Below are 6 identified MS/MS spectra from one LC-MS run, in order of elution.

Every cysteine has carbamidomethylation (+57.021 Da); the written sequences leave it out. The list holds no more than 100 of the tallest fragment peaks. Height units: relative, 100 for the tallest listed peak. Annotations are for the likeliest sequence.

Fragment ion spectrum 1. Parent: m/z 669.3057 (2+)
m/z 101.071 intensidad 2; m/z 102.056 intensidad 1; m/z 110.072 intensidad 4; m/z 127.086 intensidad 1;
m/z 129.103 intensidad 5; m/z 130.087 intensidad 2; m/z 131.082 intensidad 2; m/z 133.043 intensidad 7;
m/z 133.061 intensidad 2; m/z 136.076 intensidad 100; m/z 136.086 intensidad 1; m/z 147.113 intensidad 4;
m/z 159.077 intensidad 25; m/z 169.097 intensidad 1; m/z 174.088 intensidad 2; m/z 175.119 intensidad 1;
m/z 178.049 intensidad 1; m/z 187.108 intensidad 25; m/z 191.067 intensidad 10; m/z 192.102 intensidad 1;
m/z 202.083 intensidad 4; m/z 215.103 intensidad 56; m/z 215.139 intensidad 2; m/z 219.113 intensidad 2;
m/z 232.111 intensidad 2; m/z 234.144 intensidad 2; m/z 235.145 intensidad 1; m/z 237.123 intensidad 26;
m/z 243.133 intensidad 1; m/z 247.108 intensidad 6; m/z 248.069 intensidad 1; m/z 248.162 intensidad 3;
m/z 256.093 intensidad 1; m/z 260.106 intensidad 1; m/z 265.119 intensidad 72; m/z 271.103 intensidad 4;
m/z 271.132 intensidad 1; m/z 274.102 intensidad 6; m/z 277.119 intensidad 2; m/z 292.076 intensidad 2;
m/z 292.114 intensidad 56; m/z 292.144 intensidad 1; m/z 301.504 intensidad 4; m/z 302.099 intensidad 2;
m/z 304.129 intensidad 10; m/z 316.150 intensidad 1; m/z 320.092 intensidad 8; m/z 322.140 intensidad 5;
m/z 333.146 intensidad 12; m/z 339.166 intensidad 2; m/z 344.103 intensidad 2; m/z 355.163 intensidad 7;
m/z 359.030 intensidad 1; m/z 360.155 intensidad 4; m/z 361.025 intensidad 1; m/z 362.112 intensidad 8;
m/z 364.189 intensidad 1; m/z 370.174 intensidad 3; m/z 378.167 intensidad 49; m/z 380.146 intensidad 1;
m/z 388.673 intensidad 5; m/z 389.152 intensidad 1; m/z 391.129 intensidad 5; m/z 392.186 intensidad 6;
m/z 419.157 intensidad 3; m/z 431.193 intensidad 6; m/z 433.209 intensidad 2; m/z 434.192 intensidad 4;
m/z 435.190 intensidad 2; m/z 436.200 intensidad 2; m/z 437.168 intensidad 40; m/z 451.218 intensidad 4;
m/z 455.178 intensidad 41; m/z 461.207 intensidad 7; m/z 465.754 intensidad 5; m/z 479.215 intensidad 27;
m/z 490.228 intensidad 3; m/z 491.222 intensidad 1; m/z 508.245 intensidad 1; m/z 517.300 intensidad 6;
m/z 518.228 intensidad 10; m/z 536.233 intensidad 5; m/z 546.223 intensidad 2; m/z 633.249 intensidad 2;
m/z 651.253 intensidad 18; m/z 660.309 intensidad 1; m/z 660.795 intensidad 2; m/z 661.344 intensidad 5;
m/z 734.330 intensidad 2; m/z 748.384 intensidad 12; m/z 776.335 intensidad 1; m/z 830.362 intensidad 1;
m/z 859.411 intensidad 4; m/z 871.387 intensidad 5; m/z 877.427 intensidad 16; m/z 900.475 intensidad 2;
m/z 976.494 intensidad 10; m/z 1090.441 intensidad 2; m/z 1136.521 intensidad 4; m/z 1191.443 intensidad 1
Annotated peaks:
147.113,y(1)
234.144,y(2)
517.300,y(5)
661.344,y(7)
748.384,y(8)
877.427,y(9)
976.494,y(10)
1136.521,y(11)
202.083,b(2)
362.112,b(3)
129.103,y(1)-H2O
130.087,y(1)-NH3
859.411,y(9)-H2O
344.103,b(3)-H2O
174.088,a(2)
660.795,p-NH3^2
102.056,imm E
133.043,imm C(cam)
Best hit: NSCVESGSPSVSK
Est. probability: 0.90
PTMs: only the fixed ones
Explained intensity: 11%
Protein match: Zinc finger protein 438 (ZNF438, A0A8V0XM99)

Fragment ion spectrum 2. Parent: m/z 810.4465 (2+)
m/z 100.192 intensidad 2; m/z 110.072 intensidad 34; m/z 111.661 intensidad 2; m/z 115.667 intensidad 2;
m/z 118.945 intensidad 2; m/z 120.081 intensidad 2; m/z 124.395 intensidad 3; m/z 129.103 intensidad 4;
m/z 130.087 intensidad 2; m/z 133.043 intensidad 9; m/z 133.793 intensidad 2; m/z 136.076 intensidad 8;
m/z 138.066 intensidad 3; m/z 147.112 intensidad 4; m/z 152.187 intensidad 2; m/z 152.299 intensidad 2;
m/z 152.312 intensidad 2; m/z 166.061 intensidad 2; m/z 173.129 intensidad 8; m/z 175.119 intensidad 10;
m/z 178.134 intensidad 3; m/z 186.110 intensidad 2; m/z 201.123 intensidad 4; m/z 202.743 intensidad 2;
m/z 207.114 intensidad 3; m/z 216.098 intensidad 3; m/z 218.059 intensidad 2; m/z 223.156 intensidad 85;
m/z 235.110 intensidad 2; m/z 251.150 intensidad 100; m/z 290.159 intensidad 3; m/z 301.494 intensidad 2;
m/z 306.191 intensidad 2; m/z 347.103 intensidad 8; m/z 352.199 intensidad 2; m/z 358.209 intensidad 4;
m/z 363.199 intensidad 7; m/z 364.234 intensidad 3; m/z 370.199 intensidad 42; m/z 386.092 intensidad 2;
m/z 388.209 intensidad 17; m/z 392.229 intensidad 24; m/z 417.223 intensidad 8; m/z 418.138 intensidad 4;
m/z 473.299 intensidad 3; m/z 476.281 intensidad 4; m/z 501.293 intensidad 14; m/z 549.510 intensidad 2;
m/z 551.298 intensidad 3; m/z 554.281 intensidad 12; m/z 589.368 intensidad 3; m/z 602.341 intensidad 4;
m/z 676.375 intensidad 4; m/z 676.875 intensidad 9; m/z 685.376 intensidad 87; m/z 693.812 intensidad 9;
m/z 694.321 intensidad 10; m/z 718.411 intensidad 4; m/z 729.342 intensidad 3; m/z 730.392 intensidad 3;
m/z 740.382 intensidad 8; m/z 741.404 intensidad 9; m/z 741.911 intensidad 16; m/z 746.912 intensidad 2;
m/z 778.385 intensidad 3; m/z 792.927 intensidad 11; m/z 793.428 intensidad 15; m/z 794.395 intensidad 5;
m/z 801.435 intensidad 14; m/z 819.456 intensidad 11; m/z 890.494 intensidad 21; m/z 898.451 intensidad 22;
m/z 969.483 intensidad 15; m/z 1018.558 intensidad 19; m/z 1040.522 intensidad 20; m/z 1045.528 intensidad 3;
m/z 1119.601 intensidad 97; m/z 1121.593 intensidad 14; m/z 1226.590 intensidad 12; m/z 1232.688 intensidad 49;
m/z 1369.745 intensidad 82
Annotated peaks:
175.119,y(1)
363.199,y(3)
476.281,y(4)
589.368,y(5)
718.411,y(6)
819.456,y(7)
890.494,y(8)
1018.558,y(9)
1119.601,y(10)
1232.688,y(11)
1369.745,y(12)
685.376,y(12)^2
741.911,y(13)^2
251.150,b(2)
388.209,b(3)
501.293,b(4)
602.341,b(5)
730.392,b(6)
801.435,b(7)
551.298,y(10)-H2O^2
676.375,y(12)-H2O^2
370.199,b(3)-H2O
223.156,a(2)
473.299,a(4)
352.199,int(HIT)
364.234,int(IHI)
110.072,imm H
Best hit: HIHITQATEIITSR
Est. probability: 0.99
PTMs: none
Explained intensity: 69%

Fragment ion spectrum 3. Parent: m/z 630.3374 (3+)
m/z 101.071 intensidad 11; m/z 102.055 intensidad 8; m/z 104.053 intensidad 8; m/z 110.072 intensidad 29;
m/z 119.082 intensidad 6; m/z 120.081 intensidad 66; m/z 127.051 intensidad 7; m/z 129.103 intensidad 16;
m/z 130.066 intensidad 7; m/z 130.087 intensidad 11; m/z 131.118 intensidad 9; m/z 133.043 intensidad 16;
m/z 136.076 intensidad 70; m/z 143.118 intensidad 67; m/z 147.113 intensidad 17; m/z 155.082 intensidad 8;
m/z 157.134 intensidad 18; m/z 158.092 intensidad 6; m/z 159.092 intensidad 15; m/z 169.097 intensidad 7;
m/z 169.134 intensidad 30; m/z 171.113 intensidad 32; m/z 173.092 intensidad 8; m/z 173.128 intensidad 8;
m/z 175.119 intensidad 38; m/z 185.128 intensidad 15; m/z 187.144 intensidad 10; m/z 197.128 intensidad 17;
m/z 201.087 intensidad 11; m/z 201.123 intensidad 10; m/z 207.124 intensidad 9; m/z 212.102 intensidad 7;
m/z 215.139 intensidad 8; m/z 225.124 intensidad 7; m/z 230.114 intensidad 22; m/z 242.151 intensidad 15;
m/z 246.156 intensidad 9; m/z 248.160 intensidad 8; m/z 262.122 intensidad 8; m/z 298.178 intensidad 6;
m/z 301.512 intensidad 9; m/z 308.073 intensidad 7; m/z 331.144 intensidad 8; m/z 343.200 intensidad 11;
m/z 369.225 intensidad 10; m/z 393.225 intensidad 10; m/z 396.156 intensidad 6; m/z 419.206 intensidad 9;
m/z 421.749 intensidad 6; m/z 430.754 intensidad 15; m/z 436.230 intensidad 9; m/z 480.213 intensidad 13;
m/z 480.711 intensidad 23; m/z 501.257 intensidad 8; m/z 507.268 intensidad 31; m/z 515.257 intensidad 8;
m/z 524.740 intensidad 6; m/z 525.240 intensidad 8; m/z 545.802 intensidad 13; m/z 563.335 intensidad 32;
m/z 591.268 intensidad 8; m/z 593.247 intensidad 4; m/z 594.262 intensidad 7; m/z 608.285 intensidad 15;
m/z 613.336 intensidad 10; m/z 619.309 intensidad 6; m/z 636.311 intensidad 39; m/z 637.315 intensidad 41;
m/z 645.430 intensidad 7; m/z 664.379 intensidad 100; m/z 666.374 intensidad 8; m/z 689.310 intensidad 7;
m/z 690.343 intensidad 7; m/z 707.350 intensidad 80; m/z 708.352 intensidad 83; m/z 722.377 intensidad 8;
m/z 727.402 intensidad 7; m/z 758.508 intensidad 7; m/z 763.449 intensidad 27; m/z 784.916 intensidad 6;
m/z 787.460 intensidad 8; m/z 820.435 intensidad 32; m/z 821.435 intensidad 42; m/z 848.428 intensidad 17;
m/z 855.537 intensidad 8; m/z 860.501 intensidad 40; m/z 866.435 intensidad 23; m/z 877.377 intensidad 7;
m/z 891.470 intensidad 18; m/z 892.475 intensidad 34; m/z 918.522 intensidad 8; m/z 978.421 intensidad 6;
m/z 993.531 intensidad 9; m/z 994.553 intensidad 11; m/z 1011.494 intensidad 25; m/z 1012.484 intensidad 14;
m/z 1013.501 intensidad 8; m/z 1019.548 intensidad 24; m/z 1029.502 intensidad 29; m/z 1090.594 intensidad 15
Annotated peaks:
175.119,y(1)
393.225,y(3)
563.335,y(5)
664.379,y(6)
763.449,y(7)
860.501,y(8)
430.754,y(8)^2
230.114,b(2)
343.200,b(3)
722.377,b(6)
866.435,b(8)
1029.502,b(9)
515.257,b(9)^2
158.092,y(1)-NH3
421.749,y(8)-H2O^2
708.352,y(13)-H2O^2
821.435,y(15)-H2O^2
212.102,b(2)-H2O
848.428,b(8)-H2O
1011.494,b(9)-H2O
1012.484,b(9)-NH3
143.118,int(GL-CO)
157.134,int(LA-CO)
169.134,int(PV-CO)
171.113,int(GL)
173.128,int(VT-CO)
185.128,int(LA)
197.128,int(PV)
201.123,int(VT)
242.151,int(QI)
298.178,int(PVT)
101.071,imm Q
102.055,imm E
110.072,imm H
120.081,imm F
136.076,imm Y
Best hit: TQILHEGSYPVTGLAFR
Est. probability: 0.99
PTMs: none
Explained intensity: 54%
Protein match: Vacuolar protein sorting-associated protein 11 homolog (VPS11, A0A8V1AB61)

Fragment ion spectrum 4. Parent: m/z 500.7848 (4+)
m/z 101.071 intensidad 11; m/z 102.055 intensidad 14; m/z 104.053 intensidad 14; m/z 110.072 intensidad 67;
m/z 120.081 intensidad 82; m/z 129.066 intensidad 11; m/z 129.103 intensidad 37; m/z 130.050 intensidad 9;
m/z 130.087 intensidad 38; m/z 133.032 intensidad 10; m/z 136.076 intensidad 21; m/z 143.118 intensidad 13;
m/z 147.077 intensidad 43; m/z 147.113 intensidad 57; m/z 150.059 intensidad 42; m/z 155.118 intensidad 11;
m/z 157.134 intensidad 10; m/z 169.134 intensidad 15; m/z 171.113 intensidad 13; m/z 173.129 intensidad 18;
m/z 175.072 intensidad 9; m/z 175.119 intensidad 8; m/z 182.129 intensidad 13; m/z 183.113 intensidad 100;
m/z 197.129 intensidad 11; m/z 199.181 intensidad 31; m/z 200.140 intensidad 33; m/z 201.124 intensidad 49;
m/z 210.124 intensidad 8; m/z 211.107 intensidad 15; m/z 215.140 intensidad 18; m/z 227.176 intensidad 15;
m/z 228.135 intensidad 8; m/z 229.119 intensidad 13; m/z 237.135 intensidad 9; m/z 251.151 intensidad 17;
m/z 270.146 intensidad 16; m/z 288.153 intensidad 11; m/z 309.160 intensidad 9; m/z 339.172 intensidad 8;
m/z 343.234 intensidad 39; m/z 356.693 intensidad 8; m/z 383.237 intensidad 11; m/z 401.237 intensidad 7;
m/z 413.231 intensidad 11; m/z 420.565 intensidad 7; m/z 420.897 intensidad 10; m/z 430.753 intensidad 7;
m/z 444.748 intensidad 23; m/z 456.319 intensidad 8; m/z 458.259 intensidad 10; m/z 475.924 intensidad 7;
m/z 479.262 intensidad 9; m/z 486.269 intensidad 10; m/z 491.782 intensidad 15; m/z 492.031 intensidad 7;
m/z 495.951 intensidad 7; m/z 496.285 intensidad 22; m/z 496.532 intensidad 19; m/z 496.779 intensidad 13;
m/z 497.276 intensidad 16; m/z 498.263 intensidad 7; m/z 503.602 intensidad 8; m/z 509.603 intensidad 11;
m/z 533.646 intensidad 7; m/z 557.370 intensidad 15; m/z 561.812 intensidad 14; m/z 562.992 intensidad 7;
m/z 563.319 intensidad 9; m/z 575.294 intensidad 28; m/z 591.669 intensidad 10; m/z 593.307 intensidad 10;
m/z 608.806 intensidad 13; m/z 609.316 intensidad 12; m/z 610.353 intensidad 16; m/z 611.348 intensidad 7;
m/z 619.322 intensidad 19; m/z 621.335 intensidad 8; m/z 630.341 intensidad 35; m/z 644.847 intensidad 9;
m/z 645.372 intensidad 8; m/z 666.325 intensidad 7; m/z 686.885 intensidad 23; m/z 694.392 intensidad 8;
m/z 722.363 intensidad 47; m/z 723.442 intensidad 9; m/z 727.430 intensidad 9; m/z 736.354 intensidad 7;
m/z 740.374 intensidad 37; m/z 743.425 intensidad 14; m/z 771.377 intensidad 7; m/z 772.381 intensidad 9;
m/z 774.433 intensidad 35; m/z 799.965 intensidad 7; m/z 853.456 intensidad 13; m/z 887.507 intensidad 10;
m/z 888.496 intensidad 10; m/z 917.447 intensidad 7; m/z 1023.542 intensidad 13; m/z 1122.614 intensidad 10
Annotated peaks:
147.113,y(1)
343.234,y(3)
456.319,y(4)
557.370,y(5)
383.237,y(7)^2
1023.542,y(9)
1122.614,y(10)
561.812,y(10)^2
630.341,y(11)^2
420.565,y(11)^3
686.885,y(12)^2
458.259,y(12)^3
743.425,y(13)^2
495.951,y(13)^3
799.965,y(14)^2
533.646,y(14)^3
591.669,y(16)^3
228.135,b(2)
129.103,y(1)-H2O
130.087,y(1)-NH3
621.335,y(11)-H2O^2
210.124,b(2)-H2O
211.107,b(2)-NH3
497.276,b(5)-H2O
498.263,b(5)-NH3
610.353,b(6)-H2O
611.348,b(6)-NH3
723.442,b(7)-H2O
430.753,b(8)-H2O^2
644.847,b(12)-H2O^2
101.071,a(1)
200.140,a(2)
496.285,p-H2O^4
496.532,p-NH3^4
270.146,int(SSL-H2O)
288.153,int(SSL)
401.237,int(SSLI)
479.262,int(LHVE)
102.055,imm E
110.072,imm H
420.897,y(11)^3 M+1
496.779,p-NH3^4 M+1
Best hit: QVSSLILHVEEAHTLPVK
Est. probability: 0.99
PTMs: none
Explained intensity: 41%
Protein match: Ras GTPase-activating protein 1 (RASA1, A0A8V0XNP5)

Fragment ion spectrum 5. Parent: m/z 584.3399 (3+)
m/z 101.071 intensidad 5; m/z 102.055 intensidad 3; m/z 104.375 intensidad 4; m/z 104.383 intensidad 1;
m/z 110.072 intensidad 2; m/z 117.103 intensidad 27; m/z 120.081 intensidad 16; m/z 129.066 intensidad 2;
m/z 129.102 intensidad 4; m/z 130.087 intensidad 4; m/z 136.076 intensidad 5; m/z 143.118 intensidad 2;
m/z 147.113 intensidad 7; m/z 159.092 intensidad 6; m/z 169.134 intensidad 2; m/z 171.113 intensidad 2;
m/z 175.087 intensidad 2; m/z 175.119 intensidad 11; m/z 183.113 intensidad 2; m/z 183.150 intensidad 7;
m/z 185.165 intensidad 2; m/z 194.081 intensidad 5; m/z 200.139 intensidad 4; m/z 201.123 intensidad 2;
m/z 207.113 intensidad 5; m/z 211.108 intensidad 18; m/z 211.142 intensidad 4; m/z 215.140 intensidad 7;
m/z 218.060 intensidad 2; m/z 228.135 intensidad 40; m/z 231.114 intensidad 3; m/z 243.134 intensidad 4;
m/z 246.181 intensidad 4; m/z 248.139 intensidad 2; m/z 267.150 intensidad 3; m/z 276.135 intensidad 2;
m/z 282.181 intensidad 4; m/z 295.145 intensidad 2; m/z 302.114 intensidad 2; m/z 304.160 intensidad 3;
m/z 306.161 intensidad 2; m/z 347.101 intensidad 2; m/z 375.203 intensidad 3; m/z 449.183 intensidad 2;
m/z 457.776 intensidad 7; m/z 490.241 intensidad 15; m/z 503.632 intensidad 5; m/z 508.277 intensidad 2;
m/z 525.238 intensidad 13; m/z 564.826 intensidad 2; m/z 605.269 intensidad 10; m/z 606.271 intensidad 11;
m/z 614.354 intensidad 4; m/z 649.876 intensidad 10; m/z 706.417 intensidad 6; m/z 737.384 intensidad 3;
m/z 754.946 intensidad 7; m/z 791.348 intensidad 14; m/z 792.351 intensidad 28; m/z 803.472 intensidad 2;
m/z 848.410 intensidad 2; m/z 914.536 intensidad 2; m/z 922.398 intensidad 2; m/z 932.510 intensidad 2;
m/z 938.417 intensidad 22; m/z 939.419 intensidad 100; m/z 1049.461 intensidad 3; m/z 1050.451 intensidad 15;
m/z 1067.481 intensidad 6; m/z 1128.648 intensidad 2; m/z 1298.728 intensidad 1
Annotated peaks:
147.113,y(1)
246.181,y(2)
914.536,y(8)
457.776,y(8)^2
1128.648,y(10)
564.826,y(10)^2
614.354,y(11)^2
1298.728,y(12)
649.876,y(12)^2
706.417,y(13)^2
754.946,y(14)^2
503.632,y(14)^3
243.134,b(2)
129.102,y(1)-H2O
130.087,y(1)-NH3
215.140,a(2)
101.071,imm Q
102.055,imm E
Best hit: LEPLAVVDLRPQSSVK
Est. probability: 0.90
PTMs: none
Explained intensity: 16%
Protein match: Tubulin-specific chaperone cofactor E-like protein (TBCEL, E1C0G0)
Probable second peptide in the scan: VQFWDWER (2+, m/z 583.28): y(1) 175.119, b(2) 228.135, y(2) 304.160, b(3) 375.203, y(3) 490.241, y(4) 605.269, y(5) 791.348, y(6) 938.417

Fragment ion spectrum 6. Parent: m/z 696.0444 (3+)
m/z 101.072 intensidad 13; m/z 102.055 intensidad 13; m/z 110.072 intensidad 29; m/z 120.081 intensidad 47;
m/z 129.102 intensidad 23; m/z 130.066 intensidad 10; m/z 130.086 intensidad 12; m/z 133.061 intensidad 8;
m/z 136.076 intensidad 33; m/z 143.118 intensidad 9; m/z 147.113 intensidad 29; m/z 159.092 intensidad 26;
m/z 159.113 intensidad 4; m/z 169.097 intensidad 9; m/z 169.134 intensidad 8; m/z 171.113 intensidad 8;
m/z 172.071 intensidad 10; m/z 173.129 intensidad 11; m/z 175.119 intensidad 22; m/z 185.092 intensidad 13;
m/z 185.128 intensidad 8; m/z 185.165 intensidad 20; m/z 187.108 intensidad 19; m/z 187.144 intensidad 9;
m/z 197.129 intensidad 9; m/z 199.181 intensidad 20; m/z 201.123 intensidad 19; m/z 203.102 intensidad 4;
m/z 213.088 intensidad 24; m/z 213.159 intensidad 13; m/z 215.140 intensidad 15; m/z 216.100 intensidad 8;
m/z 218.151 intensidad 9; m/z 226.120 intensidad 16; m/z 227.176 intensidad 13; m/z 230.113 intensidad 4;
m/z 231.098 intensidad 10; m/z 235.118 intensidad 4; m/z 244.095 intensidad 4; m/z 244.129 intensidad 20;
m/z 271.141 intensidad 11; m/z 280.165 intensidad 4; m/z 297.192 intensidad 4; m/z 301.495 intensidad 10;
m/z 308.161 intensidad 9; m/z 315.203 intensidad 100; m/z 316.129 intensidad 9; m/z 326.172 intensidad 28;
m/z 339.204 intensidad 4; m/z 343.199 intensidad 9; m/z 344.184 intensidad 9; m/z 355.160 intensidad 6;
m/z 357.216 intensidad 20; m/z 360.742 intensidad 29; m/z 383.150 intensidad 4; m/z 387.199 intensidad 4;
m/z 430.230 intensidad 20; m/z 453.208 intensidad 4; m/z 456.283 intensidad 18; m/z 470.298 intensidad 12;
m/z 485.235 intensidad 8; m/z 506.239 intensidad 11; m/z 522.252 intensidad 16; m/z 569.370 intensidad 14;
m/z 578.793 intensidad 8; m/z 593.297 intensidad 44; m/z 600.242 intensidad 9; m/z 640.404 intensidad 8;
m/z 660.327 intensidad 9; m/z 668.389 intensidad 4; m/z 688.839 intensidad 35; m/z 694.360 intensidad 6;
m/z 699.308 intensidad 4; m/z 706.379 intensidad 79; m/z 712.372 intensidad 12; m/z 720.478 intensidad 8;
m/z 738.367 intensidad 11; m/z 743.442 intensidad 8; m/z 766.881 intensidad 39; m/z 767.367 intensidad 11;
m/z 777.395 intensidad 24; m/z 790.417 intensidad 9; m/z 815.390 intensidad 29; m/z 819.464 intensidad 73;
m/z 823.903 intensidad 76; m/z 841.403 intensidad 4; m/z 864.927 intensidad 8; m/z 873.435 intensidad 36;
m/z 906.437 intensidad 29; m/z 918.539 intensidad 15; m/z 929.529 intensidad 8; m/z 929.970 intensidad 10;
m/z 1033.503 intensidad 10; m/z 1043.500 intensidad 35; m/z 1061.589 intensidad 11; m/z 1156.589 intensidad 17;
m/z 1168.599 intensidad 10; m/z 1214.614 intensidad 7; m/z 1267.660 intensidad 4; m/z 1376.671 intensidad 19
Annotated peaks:
147.113,y(1)
218.151,y(2)
315.203,y(3)
430.230,y(4)
593.297,y(5)
706.379,y(6)
819.464,y(7)
918.539,y(8)
187.108,b(2)
244.129,b(3)
343.199,b(4)
456.283,b(5)
569.370,b(6)
640.404,b(7)
1168.599,b(13)
1267.660,b(14)
129.102,y(1)-H2O
130.086,y(1)-NH3
201.123,y(2)-NH3
297.192,y(3)-H2O
169.097,b(2)-H2O
226.120,b(3)-H2O
159.113,a(2)
244.095,int(GGE)
271.141,int(GNV)
357.216,int(SGVL)
102.055,imm E
136.076,imm Y
Best hit: VSGVLIAGGENGNVILYDPAK
Est. probability: 0.99
PTMs: none
Explained intensity: 38%
Protein match: Protein transport protein Sec31A (SEC31A, Q5F3X8)

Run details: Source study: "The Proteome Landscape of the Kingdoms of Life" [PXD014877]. Recorded for this sample: organism: Gallus gallus; fraction: high-pH fraction 7. Proteins were digested with trypsin. Fragmentation was carried out by HCD, with Q Exactive as the instrument.